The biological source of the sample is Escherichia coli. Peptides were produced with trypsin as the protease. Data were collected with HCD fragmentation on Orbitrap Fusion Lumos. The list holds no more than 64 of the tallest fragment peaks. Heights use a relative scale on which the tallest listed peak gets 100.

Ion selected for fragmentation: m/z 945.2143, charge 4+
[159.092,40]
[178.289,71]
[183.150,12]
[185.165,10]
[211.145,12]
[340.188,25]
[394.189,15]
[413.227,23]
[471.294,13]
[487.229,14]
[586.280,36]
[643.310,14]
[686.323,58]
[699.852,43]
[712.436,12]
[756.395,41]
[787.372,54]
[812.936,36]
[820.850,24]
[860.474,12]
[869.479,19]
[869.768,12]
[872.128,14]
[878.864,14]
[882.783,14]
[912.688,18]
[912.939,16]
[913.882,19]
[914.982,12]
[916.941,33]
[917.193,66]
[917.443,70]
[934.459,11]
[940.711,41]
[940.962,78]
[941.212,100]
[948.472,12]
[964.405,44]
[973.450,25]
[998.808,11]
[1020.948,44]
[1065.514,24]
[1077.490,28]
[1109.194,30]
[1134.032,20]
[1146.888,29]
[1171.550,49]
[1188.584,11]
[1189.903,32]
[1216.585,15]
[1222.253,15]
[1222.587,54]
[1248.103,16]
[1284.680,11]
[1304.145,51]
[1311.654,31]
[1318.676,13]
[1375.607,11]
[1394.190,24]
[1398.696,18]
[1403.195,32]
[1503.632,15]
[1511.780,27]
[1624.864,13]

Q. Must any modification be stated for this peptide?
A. Yep: carbamidomethylation on C22.

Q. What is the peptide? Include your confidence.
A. LPELMSLLRDDDILILTADHGC[+57.0215]DPTWTGTDHTR (high, 99%)

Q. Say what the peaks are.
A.
immonium W 159.09
a(2) 183.15
b(2) 211.15
b(3) 340.19
y(7)²⁺ 394.19
y(3) 413.23
y(8)²⁺ 487.23
y(10)²⁺ 586.28
y(6) 686.32
b(12)²⁺ 699.85
b(13)²⁺ 756.40
y(7) 787.37
b(14)²⁺ 812.94
y(14)²⁺ 820.85
b(15)-H2O²⁺ 860.47
b(15)²⁺ 869.48
b(23)³⁺ 869.77
y(16)²⁺ 913.88
y(32)⁴⁺ 916.94
y(32)⁴⁺ isotope 917.19
y(32)⁴⁺ 2nd isotope 917.44
precursor-H2O⁴⁺ 940.71
precursor-NH3⁴⁺ 940.96
precursor-NH3⁴⁺ isotope 941.21
y(17)²⁺ 964.41
y(8) 973.45
y(26)³⁺ 998.81
y(18)²⁺ 1020.95
y(28)³⁺ 1065.51
y(19)²⁺ 1077.49
y(29)³⁺ 1109.19
y(20)²⁺ 1134.03
y(30)³⁺ 1146.89
y(10) 1171.55
y(31)³⁺ 1189.90
y(32)³⁺ 1222.25
y(32)³⁺ isotope 1222.59
b(23)²⁺ 1304.15
b(25)-H2O²⁺ 1394.19
b(12) 1398.70
b(25)²⁺ 1403.20
y(13) 1503.63
b(13) 1511.78
b(14) 1624.86